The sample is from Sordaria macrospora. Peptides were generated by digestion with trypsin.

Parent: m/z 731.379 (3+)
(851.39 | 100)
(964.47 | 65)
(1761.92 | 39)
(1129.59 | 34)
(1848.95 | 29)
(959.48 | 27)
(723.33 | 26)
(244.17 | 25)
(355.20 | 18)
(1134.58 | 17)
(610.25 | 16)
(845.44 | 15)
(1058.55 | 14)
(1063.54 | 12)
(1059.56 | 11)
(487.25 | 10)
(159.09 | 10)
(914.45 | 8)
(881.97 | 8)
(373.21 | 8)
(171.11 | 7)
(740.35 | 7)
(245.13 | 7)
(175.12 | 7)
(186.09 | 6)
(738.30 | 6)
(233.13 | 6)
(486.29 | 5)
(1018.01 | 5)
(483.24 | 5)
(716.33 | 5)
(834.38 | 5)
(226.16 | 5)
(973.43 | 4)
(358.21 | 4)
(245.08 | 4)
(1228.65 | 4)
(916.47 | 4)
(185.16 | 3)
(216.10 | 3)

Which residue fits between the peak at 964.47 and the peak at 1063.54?
That is a gap of 99.07, so it matches valine (V) (residue mass 99.07).

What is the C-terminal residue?
Lysine (K).

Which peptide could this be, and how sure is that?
{"IEHDDIQIVAVNDPFIEPK": "secure, 99%"}

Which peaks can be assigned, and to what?
244.17 → y2
373.21 → y3
486.29 → y4
845.44 → y7
959.48 → y8
1058.55 → y9
1129.59 → y10
1228.65 → y11
610.25 → b5
723.33 → b6
851.39 → b7
964.47 → b8
1063.54 → b9
1134.58 → b10
226.16 → y2-H2O
355.20 → y3-H2O
171.11 → internal-VA
245.13 → internal-PF
358.21 → internal-PFI

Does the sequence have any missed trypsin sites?
None were missed.

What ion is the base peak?
m/z 851.39 is due to b7, that is, the first 7 residues (IEHDDIQ), charge 1+.

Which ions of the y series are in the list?
y2, y3, y4, y7, y8, y9, y10 and y11.